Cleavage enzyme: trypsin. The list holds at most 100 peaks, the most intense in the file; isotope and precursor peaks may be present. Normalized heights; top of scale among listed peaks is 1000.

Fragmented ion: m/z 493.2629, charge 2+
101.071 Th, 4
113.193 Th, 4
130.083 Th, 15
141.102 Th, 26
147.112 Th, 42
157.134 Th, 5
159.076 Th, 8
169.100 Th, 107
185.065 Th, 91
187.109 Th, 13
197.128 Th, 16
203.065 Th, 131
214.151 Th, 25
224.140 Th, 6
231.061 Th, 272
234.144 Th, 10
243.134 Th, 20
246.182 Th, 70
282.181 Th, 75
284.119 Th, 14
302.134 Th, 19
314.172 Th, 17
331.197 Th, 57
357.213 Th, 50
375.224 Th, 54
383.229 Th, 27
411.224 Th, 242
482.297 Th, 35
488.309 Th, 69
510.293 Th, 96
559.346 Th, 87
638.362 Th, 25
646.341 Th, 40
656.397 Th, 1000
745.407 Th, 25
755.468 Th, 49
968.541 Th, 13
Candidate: DDVPAIEVK 99%
Modifications: none; Molecular formula: C43H72N10O16; Theoretical neutral mass: 984.5128 Da; Share of listed intensity explained: 81%; Cleavages seen: 7 of 8; Cleavage: one end was not made by the enzyme; Order not fixed by the main ion series: none
Ion assignments:
656.397  y6
231.061  b2
411.224  int(PAIE)
203.065  a2
510.293  int(PAIEV)
559.346  y5
282.181  int(PAI)
246.182  y2
488.309  y4
375.224  y3
357.213  y3-H2O
755.468  y7
147.112  y1
243.134  int(IE)
302.134  a3
314.172  int(AIE)
197.128  int(VP)